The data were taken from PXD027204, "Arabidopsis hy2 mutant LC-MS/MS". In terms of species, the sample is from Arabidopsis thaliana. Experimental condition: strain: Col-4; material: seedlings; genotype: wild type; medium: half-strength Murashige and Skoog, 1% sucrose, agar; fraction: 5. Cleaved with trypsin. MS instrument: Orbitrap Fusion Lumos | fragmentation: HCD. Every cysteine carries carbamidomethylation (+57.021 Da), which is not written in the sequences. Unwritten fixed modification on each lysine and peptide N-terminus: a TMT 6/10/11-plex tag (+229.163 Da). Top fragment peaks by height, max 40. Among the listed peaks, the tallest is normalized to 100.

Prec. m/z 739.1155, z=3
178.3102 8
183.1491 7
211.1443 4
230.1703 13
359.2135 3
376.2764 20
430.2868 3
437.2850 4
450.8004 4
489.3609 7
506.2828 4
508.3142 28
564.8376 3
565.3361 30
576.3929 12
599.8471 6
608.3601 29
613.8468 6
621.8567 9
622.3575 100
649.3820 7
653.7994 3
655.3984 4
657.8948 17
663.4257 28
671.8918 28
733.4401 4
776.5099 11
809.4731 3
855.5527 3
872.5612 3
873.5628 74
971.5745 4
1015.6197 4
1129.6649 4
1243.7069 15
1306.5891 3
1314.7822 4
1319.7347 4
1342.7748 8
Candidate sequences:
1. KLAEDNNVPLSSIK (99%)
Molecular formula: C90[13C]12H174N21[15N]3O29
Mass error: +2.5 ppm
Measured neutral mass: 2214.325 Da
Fragment annotation: 183.1491 is PL-CO internal, 211.1443 is PL internal, 230.1703 is intact tag, 376.2764 is y1, 437.2850 is y6²⁺, 450.8004 is b4²⁺, 489.3609 is y2, 508.3142 is b5²⁺, 565.3361 is b6²⁺, 576.3929 is y3, 613.8468 is b7-NH3²⁺, 622.3575 is b7²⁺, 663.4257 is y4, 671.8918 is b8²⁺, 733.4401 is precursor-NH3³⁺, 776.5099 is y5, 855.5527 is y6-H2O, 873.5628 is y6, 1015.6197 is b5, 1129.6649 is b6, 1243.7069 is b7, 1314.7822 is a8, 1342.7748 is b8